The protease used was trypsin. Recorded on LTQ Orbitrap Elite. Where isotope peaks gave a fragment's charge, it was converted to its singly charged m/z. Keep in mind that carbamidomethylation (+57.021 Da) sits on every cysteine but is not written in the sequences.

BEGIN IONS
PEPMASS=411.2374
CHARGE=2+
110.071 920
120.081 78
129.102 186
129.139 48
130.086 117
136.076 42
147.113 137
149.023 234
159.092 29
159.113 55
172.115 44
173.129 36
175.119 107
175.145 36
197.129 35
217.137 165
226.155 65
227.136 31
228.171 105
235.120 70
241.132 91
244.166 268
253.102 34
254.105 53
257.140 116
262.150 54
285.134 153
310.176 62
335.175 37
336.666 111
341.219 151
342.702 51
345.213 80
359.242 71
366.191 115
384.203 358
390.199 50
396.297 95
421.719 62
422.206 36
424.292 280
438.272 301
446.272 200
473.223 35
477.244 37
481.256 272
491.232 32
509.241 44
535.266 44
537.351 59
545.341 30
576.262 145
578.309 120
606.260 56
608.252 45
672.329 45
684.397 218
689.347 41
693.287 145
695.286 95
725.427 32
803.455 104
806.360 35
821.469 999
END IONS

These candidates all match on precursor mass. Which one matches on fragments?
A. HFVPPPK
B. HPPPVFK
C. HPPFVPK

A (HFVPPPK). Counting the matched b and y ions gives 9 for A, 4 for B and 6 for C.

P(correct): 0.99
Fragment annotation: 110.071 Imm-H, 120.081 Imm-F, 129.102 y(1)-H2O, 130.086 y(1)-NH3, 147.113 y(1), 197.129 internal VP, 226.155 y(2)-H2O, 227.136 y(2)-NH3, 241.132 b(4)^2+, 244.166 y(2), 257.140 a(2), 285.134 b(2), 341.219 y(3), 366.191 b(3)-H2O, 384.203 b(3), 438.272 y(4), 481.256 b(4), 578.309 b(5), 821.469 precursor